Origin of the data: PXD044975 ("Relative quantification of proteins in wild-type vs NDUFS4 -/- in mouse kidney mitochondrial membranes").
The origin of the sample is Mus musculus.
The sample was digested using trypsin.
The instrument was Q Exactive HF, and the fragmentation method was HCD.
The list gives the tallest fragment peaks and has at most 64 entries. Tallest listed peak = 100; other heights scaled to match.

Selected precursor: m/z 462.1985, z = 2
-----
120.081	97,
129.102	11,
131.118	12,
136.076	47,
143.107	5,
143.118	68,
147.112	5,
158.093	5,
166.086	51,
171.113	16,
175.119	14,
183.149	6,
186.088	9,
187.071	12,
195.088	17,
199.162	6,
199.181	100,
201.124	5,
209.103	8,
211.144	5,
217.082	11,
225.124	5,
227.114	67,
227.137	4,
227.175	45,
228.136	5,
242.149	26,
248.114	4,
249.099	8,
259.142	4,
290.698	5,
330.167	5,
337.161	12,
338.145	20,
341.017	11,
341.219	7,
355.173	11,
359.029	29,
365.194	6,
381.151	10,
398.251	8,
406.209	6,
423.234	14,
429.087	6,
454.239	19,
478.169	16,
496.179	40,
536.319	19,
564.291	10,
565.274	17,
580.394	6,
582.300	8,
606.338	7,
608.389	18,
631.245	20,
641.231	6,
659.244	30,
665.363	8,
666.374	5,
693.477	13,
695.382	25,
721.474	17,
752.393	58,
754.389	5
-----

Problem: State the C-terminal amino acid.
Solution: F (phenylalanine).

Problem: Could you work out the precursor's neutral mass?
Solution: The expression (m/z − 1.00728) × 2 evaluates to 922.382 Da.

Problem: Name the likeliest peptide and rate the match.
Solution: HGGEDYVF
Conf.: very strong
Not ruled out: -

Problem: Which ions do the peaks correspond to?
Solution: 166.086 is y1 +F | 195.088 is b2 +HG | 381.151 is b4 +GE | 496.179 is b5 +D | 659.244 is b6 +Y | 478.169 is b5-H2O | 641.231 is b6-H2O | 631.245 is a6 | 120.081 is imm(F) | 136.076 is imm(Y)

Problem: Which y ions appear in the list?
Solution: y1.